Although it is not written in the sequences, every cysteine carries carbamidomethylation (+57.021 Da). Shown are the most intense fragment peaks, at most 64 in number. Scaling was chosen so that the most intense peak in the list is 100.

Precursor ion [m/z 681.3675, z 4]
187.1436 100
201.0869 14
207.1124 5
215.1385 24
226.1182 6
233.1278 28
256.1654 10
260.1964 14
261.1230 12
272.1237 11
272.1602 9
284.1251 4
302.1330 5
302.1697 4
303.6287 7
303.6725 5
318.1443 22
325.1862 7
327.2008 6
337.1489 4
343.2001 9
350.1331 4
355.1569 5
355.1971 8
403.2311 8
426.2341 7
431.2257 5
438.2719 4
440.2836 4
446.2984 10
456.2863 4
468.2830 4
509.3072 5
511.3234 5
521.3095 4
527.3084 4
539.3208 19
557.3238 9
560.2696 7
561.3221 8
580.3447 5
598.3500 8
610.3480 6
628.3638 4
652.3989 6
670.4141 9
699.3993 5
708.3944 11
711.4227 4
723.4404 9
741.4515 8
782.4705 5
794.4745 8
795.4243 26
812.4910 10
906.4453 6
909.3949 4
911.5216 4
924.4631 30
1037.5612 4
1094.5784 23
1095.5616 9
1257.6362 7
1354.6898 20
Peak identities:
| m/z | ion |
|---|---|
| 260.1964 | y2 +LK |
| 446.2984 | y4 +SV |
| 561.3221 | y5 +D |
| 708.3944 | y6 +F |
| 795.4243 | y7 +S |
| 924.4631 | y8 +E |
| 1037.5612 | y9 +I |
| 1094.5784 | y10 +G |
| 1257.6362 | y11 +Y |
| 1354.6898 | y12 +P |
| 215.1385 | b2 +TI |
| 302.1697 | b3 +S |
| 557.3238 | b6 +ALA |
| 670.4141 | b7 +I |
| 741.4515 | b8 +A |
| 812.4910 | b9 +A |
| 272.1602 | y5-H2O++ |
| 906.4453 | y8-H2O |
| 355.1971 | b4-H2O |
| 468.2830 | b5-H2O |
| 539.3208 | b6-H2O |
| 652.3989 | b7-H2O |
| 723.4404 | b8-H2O |
| 794.4745 | b9-H2O |
| 187.1436 | a2 |
| 201.0869 | int(AE) |
| 233.1278 | int(PY-CO) |
| 256.1654 | int(ALA) |
| 261.1230 | int(PY) |
| 272.1237 | int(AEA) |
| 284.1251 | int(DSV-H2O) |
| 302.1330 | int(DSV) |
| 318.1443 | int(PYG) |
| 327.2008 | int(AIAA) |
| 343.2001 | int(SALA) |
| 350.1331 | int(SFD) |
| 431.2257 | int(PYGI) |
| 560.2696 | int(PYGIE) |
Candidate sequences:
#1 TISALAIAALAEAATPYGIESFDSVLK, probability 0.99
Modifications: none
Formula: C124H200N28O40
Cleavages seen: 16 of 26
Source protein: Splicing factor 3B subunit 1 (SF3B1, O75533)
Protein positions: 703-729

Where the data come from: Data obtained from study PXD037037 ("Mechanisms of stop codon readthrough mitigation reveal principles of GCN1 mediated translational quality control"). Species listed for the study: Caenorhabditis elegans and Homo sapiens. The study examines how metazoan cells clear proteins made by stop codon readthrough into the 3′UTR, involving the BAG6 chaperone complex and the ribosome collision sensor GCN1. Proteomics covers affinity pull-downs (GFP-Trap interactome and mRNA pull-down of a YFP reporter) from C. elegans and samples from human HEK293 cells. The proteins had been digested by trypsin. The measurements used Q Exactive HF as the mass spectrometer and HCD for fragmentation.